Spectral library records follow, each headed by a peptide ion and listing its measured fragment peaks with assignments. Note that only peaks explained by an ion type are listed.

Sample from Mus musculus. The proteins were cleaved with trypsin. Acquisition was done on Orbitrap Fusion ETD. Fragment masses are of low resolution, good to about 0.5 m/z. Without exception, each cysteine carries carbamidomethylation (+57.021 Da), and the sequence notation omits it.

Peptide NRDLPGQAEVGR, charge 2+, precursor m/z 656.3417
- 331.11|33 [y3]
- 386.17|45 [b3]
- 499.13|17 [b4]
- 599.41|38 [y11^2]
- 641.28|33 [y6-H2O]
- 647.03|100 [precursor-H2O^2]
- 716.34|25 [y7]
- 813.40|54 [y8]
- 814.34|29 [y8 iso1]
- 926.49|85 [y9]
- 927.40|39 [y9 iso1]
- 981.43|30 [b9]
- 982.44|20 [b9 iso1]
- 1041.53|21 [y10]
- 1042.51|16 [y10 iso1]
- 1137.52|18 [b11]
Probability correct: 99%

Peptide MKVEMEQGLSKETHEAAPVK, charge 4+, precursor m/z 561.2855
- 260.15|4 [b2]
- 426.91|13 [y8^2]
- 485.36|6 [y5]
- 488.19|4 [b4]
- 499.03|9 [y14^3]
- 585.93|12 [y16^3]
- 598.97|14 [y11^2]
- 614.31|7 [y6]
- 655.66|8 [y12^2]
- 662.06|100 [y18^3]
- 666.50|13 [b18^3]
- 684.05|21 [y13^2]
- 695.96|9 [b12^2]
- 704.54|25 [y19^3]
- 748.38|8 [b6]
Probability correct: 99%